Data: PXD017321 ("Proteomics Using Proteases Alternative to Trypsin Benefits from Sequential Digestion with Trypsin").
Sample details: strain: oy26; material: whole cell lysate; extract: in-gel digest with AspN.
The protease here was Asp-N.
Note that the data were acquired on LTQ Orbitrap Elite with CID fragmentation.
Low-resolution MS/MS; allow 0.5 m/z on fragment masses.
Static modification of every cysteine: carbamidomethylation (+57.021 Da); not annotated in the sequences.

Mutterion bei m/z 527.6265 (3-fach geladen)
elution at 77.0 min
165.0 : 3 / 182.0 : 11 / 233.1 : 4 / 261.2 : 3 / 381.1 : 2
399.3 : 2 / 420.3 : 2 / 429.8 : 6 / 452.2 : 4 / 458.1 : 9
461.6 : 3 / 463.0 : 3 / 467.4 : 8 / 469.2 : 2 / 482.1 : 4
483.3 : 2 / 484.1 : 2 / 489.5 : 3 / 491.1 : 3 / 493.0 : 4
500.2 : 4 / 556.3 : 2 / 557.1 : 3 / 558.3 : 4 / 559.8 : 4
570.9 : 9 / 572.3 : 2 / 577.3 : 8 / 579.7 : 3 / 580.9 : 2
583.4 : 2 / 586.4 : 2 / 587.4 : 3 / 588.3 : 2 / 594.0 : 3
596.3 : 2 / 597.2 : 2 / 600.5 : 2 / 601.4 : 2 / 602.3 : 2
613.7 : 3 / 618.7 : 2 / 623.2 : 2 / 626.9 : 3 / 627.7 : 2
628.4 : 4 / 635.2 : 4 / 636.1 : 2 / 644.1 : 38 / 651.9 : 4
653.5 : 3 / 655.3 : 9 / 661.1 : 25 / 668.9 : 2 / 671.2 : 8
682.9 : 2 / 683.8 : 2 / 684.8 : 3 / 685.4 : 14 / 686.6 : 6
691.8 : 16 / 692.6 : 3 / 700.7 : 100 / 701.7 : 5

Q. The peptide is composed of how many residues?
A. The peptide is 13 residues long.

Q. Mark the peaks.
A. [(182.0, "y1"), (661.1, "y11++"), (261.2, "b2"), (644.1, "b11++"), (700.7, "b12++"), (685.4, "b6-H2O"), (233.1, "a2"), (691.8, "b12-H2O++ or b12-NH3++"), (686.6, "b6-H2O iso1")]

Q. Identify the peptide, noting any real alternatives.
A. FLEANKKVLNELY
Match confidence: probable, 90%